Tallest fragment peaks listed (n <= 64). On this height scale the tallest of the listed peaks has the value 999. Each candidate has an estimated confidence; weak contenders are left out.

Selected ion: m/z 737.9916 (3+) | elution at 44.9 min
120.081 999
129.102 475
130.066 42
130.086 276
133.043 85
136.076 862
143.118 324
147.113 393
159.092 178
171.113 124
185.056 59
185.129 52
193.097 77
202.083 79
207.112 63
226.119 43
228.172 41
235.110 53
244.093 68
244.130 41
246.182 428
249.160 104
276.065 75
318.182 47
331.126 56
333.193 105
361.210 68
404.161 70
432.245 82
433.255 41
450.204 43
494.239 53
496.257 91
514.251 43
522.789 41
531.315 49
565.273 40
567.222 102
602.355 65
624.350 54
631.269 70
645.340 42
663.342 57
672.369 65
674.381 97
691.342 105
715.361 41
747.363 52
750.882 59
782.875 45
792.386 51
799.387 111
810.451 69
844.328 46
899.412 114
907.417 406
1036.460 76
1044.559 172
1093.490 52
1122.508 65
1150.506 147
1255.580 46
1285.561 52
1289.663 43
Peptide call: YLREETDEGGYC[Carbamidomethyl]DKYWK, probability 0.99
PTMs: carbamidomethylation on C12
Molecular formula: C98H138N24O33S
Calculated monoisotopic mass: 2210.9579 Da
Precursor mass error: -2.2 ppm
Bonds covered: 12 of 16
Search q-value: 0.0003
From protein: Surface antigen BspA, putative (TDE_2258, Q73KG0)
Residues: 337-353
Organism: Treponema denticola
Neutral mass: 2210.953 Da
Annotated peaks: 147.113 y1, 333.193 y2, 496.257 y3, 624.350 y4, 899.412 y6, 450.204 y6^2, 433.255 b3, 691.342 b5, 792.386 b6, 907.417 b7, 1036.460 b8, 1093.490 b9, 1150.506 b10, 129.102 y1-H2O, 130.086 y1-NH3, 249.160 a2, 1122.508 a10, 244.093 int EGG, 404.161 int C[Carbamidomethyl]DK, 567.222 int YC[Carbamidomethyl]DK, 133.043 immonium C(cam), 136.076 immonium Y, 159.092 immonium W
Another precursor seems to contribute: GLFSNEAGM[Oxidation]GSTPHAHAVADVK [z=3] - 171.113 b2, 246.182 y2, 318.182 b3, 361.210 y3, 432.245 y4, 531.315 y5, 602.355 y6, 810.451 y8, 1044.559 y10, 1289.663 y13

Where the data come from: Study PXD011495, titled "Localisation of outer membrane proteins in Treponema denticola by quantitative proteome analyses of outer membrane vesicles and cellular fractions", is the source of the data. Taxonomy: Treponema denticola ATCC 35405. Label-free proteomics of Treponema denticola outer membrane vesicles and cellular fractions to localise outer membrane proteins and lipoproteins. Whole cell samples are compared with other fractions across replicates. Sample details: strain: ATCC 35405. The digesting enzyme was trypsin. Run on Q Exactive, fragmented with HCD.